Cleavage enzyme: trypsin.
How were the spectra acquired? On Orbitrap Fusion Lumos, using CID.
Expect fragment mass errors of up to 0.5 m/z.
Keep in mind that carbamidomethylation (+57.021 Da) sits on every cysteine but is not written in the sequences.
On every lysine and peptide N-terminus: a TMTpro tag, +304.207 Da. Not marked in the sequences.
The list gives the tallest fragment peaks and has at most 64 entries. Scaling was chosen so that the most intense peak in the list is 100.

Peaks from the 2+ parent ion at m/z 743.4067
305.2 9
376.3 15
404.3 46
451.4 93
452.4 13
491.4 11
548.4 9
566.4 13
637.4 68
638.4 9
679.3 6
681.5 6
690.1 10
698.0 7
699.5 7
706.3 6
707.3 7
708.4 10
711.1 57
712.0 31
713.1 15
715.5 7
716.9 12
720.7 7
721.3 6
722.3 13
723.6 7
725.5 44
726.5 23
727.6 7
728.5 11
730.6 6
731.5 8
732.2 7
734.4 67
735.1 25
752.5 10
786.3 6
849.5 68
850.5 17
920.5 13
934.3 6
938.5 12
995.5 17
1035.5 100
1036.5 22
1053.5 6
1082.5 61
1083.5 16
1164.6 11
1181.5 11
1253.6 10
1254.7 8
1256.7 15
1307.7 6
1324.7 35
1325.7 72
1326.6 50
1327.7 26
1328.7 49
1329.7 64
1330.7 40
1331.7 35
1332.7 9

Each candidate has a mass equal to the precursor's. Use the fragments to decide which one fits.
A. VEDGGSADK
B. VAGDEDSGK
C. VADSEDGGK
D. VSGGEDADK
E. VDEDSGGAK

D; VSGGEDADK. How many b and y ions does each candidate match? 8 for A, 4 for B, 4 for C, 15 for D and 6 for E.

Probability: 0.99
Fragment matches: {"y1": 451.4, "y2": 566.4, "y3": 637.4, "y4": 752.5, "y6": 938.5, "y7": 995.5, "y8": 1082.5, "b1": 404.3, "b2": 491.4, "b3": 548.4, "b6": 849.5, "b7": 920.5, "b8": 1035.5, "a1": 376.3, "y1 M+1": 452.4, "y3 M+1": 638.4, "b6 M+1": 850.5, "b8 M+1": 1036.5, "y8 M+1": 1083.5}